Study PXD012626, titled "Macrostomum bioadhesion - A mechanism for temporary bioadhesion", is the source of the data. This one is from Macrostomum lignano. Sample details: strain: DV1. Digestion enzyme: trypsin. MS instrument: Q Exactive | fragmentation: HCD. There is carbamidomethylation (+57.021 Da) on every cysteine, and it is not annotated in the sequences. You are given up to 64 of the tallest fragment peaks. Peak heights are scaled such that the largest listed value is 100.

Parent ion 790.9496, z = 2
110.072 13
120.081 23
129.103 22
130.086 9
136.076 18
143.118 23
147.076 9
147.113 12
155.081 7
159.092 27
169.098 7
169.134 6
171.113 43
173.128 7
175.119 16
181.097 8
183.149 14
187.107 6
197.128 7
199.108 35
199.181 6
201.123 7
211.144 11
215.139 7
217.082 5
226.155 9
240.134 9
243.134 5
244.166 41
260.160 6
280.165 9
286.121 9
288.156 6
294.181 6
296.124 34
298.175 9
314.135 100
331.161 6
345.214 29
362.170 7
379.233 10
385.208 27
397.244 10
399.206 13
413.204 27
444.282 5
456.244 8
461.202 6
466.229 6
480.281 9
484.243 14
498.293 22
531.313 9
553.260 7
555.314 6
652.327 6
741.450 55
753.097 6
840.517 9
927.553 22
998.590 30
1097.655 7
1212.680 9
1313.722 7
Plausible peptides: {"GLPTDVASVPISVTPK": "99%"}
Mods: none
Theoretical neutral mass: 1579.8821 Da
Precursor error: +1.6 ppm
Share of listed intensity explained: 64%
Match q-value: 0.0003
Identified fragments:
110.072 13 = ?
120.081 23 = ?
129.103 22 = y(1)-H2O
130.086 9 = y(1)-NH3
136.076 18 = ?
143.118 23 = a(2)
147.076 9 = ?
147.113 12 = y(1)
155.081 7 = ?
159.092 27 = ?
169.098 7 = ?
169.134 6 = ?
171.113 43 = b(2)
173.128 7 = ?
175.119 16 = ?
181.097 8 = ?
183.149 14 = ?
187.107 6 = ?
197.128 7 = ?
199.108 35 = ?
199.181 6 = ?
201.123 7 = ?
211.144 11 = ?
215.139 7 = ?
217.082 5 = ?
226.155 9 = y(2)-H2O
240.134 9 = ?
243.134 5 = ?
244.166 41 = y(2)
260.160 6 = ?
280.165 9 = int PIS-H2O
286.121 9 = ?
288.156 6 = int SVT
294.181 6 = ?
296.124 34 = int PTD-H2O
298.175 9 = int PIS
314.135 100 = int PTD
331.161 6 = ?
345.214 29 = y(3)
362.170 7 = ?
379.233 10 = ?
385.208 27 = int SVTP
397.244 10 = int SVPI
399.206 13 = ?
413.204 27 = int PTDV
444.282 5 = y(4)
456.244 8 = a(5)
461.202 6 = ?
466.229 6 = b(5)-H2O
480.281 9 = ?
484.243 14 = b(5)
498.293 22 = int PISVT
531.313 9 = y(5)
553.260 7 = ?
555.314 6 = ?
652.327 6 = ?
741.450 55 = y(7)
753.097 6 = ?
840.517 9 = y(8)
927.553 22 = y(9)
998.590 30 = y(10)
1097.655 7 = y(11)
1212.680 9 = y(12)
1313.722 7 = y(13)